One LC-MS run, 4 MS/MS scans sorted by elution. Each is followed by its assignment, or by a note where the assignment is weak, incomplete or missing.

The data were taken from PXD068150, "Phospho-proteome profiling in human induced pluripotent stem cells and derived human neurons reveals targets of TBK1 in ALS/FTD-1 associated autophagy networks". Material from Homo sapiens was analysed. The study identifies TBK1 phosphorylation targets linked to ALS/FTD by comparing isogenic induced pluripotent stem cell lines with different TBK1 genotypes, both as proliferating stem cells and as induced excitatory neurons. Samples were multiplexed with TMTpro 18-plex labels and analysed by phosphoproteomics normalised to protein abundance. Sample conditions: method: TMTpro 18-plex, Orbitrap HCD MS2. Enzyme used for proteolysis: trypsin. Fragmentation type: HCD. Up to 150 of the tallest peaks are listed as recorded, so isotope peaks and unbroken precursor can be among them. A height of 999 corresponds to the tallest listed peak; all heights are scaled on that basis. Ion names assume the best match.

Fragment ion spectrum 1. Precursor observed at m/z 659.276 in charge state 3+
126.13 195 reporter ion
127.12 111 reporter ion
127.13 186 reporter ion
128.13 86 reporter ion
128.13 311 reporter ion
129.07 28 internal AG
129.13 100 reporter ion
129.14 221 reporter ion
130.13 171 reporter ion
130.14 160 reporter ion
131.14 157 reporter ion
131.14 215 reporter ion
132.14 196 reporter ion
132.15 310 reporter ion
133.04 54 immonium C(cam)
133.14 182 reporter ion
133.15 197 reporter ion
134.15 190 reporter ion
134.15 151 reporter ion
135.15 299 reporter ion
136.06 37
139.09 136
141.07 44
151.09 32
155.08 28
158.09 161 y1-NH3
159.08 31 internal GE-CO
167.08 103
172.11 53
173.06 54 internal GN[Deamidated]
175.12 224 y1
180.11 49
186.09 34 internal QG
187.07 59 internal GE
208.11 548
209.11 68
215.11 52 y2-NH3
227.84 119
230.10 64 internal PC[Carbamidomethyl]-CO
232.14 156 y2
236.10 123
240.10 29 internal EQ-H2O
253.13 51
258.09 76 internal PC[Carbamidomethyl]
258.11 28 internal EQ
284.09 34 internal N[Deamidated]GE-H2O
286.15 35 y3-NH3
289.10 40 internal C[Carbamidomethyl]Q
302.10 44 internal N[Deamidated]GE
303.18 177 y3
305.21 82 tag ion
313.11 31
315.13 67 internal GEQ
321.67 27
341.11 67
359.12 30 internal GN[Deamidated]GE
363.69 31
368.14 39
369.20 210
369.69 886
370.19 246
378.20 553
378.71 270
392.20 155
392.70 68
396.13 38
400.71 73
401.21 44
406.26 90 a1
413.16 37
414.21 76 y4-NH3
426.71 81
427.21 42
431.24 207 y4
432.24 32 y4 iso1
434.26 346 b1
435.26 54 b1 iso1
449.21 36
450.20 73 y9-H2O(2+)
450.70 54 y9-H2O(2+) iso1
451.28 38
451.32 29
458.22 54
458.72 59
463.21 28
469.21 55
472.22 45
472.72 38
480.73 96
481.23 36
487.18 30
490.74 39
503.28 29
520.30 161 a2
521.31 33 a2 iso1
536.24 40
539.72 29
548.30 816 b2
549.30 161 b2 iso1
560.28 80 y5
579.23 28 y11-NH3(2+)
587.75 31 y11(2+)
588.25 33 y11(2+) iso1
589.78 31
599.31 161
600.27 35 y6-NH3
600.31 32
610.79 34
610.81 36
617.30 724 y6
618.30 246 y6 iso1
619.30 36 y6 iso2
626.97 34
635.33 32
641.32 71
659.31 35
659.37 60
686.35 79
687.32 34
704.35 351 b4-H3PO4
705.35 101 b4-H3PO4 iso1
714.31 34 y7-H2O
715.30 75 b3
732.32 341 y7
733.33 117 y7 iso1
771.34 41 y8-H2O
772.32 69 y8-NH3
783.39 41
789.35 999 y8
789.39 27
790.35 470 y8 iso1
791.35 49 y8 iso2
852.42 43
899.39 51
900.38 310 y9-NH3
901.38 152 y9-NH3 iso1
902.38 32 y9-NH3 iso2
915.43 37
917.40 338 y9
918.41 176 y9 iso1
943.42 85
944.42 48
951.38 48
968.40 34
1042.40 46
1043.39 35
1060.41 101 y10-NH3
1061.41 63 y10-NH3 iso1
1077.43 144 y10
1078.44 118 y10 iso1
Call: [TMTpro]-ENS[Phospho]SPC[Carbamidomethyl]QGN[Deamidated]GEQAGR (90%)
Neutral mass: 1974.806 Da

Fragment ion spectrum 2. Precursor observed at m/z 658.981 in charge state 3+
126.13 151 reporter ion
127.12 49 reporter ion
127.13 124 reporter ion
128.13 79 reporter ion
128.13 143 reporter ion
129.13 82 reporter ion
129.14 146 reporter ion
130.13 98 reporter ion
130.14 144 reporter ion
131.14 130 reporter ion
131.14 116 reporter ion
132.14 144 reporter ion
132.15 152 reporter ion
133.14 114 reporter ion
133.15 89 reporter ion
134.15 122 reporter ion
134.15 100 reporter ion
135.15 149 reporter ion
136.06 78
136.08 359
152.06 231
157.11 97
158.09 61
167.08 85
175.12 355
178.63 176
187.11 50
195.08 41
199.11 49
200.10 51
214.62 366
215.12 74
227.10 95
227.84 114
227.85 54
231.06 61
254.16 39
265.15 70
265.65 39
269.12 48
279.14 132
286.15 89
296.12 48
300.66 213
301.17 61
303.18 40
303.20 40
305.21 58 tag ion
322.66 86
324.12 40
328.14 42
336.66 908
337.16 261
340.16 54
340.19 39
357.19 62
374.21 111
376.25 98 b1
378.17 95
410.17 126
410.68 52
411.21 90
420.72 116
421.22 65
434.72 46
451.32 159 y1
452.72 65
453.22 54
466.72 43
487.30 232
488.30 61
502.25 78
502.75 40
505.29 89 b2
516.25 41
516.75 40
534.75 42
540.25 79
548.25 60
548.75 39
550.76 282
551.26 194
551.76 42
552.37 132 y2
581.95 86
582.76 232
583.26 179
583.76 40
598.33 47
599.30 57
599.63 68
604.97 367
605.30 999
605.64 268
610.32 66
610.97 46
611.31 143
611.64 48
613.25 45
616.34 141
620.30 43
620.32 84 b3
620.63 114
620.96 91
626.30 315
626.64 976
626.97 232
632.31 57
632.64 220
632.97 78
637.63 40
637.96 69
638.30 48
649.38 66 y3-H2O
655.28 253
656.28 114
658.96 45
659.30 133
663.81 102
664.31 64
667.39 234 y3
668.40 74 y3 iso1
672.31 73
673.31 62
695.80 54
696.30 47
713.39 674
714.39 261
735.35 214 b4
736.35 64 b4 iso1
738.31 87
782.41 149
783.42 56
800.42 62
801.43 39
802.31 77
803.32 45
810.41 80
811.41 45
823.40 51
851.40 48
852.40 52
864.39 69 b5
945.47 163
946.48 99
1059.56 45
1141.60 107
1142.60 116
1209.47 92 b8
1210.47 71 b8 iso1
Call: [TMTpro]-AEDDEDDDVDTK[TMTpro] (90%)
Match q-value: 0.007 | Neutral mass: 1973.921 Da | Cleavage: one end was not made by the enzyme

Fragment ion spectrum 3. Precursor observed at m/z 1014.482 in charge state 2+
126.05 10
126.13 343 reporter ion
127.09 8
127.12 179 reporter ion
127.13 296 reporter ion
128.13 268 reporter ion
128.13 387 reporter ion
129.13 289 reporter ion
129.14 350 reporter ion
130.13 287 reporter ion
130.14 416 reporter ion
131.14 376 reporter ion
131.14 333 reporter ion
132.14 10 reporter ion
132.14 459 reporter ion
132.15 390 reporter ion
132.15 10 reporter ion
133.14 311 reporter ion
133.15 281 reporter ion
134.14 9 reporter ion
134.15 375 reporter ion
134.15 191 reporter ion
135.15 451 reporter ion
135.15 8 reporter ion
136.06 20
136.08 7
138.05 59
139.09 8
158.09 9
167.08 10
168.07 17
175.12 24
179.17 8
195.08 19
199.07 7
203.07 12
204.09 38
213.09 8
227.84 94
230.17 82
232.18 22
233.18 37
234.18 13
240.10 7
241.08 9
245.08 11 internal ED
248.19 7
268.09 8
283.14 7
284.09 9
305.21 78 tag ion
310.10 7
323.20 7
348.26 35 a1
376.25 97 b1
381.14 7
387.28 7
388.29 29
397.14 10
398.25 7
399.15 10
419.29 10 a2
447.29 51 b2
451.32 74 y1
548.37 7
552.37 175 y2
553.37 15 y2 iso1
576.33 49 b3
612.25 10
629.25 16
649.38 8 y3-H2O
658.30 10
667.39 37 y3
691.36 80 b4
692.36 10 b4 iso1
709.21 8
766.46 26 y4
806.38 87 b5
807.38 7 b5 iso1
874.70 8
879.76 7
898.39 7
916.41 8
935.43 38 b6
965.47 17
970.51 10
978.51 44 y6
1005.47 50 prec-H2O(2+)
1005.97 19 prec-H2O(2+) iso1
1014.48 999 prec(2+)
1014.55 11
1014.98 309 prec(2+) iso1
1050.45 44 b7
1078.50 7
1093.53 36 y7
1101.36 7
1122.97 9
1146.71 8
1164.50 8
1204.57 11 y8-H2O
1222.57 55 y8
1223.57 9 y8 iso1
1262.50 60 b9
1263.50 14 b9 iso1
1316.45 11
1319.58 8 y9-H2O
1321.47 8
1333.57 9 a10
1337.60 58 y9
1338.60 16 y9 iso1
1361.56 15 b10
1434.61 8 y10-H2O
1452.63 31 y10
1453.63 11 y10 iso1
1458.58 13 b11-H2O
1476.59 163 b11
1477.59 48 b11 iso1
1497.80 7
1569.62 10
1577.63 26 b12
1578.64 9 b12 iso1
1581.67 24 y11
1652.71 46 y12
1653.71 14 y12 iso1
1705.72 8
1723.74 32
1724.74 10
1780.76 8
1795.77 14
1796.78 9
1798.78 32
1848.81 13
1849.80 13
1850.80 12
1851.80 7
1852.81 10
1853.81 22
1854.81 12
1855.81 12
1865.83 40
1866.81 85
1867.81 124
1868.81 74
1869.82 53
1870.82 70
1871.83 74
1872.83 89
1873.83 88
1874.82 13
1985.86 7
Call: [TMTpro]-AAEDDEDDD[Dehydrated]VDTK[TMTpro] (65%); alternatively [TMTpro]-AAEDDEDD[Dehydrated]DVDTK[TMTpro] (25%)
Neutral mass: 2026.949 Da

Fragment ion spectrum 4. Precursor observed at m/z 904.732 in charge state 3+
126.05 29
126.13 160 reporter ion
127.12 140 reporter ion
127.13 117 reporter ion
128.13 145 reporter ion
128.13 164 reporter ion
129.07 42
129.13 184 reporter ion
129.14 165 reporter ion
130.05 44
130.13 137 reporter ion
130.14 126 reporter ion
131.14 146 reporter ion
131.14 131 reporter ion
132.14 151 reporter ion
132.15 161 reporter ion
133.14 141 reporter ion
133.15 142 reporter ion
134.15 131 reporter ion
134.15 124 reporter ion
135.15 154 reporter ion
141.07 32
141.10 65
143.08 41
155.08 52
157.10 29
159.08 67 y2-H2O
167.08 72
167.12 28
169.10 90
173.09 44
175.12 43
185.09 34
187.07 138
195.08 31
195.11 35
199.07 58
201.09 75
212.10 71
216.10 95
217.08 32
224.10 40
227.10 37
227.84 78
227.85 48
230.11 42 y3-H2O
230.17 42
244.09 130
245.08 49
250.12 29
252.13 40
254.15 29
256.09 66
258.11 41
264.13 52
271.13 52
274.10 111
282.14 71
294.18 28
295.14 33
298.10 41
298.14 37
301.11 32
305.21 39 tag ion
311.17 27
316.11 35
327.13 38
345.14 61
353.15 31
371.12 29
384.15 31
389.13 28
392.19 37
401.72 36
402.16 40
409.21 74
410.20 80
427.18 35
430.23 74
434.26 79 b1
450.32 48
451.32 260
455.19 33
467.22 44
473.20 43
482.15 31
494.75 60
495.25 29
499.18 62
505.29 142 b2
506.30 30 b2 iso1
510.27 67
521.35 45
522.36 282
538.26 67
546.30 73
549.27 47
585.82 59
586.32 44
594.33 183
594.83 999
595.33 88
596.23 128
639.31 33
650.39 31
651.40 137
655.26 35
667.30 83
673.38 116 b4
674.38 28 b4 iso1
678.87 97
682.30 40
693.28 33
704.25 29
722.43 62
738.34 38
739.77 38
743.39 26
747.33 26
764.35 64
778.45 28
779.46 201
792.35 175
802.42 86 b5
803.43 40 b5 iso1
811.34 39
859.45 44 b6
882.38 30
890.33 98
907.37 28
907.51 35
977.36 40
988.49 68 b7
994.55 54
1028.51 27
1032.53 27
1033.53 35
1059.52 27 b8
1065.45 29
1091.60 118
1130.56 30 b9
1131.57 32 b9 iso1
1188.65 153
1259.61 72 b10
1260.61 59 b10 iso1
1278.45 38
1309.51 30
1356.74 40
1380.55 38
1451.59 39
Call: [TMTpro]-EAPAEGEAAEPGS[Phospho]PTAAEGEAASAAS (80%); alternatively [TMTpro]-EAPAEGEAAEPGSPT[Phospho]AAEGEAASAAS (5%)
Neutral mass: 2711.174 Da